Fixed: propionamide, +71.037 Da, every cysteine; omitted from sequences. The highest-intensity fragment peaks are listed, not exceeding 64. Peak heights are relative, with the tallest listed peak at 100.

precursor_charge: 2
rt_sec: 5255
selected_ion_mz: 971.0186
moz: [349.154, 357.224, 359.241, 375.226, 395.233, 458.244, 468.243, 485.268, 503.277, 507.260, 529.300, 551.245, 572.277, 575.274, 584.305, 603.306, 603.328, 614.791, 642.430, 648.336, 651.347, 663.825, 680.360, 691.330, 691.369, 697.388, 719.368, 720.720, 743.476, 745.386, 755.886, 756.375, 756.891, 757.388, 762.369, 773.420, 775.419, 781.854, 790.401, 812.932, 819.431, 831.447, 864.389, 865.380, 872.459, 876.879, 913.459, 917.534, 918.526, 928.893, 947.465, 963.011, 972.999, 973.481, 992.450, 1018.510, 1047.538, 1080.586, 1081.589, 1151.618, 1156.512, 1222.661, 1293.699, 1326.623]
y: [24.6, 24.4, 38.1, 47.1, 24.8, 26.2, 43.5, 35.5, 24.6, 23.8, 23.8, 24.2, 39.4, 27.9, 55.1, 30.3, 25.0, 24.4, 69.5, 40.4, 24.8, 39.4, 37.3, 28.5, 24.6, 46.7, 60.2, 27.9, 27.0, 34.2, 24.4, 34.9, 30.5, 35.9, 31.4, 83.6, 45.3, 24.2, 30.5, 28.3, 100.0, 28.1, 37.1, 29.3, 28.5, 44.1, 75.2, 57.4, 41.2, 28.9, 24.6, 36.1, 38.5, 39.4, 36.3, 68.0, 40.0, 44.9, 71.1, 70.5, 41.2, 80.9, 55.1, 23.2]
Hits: {"VGLTNYAAAYCTGLLLAR": "99%"}
Formula: C87H141N23O25S | Calculated monoisotopic mass: 1940.0190 Da | Precursor mass error: +1.9 ppm | From protein: Large ribosomal subunit protein uL18 (RPL5, P46777) | Residues: 90-107 | Organism: Homo sapiens
What each peak is:
359.241 y3
642.430 y6
743.476 y7
917.534 y8
1080.586 y9
1151.618 y10
1222.661 y11
1293.699 y12
485.268 b5
648.336 b6
719.368 b7
790.401 b8
603.328 y11-NH3^2
468.243 b5-NH3

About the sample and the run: The sample was prepared from Homo sapiens. Conditions of this sample: material: cerebral cortex; clinical group: chronic traumatic encephalopathy; extract: sarkosyl-insoluble fraction. The digest was prepared with trypsin. Instrument used: timsTOF Pro.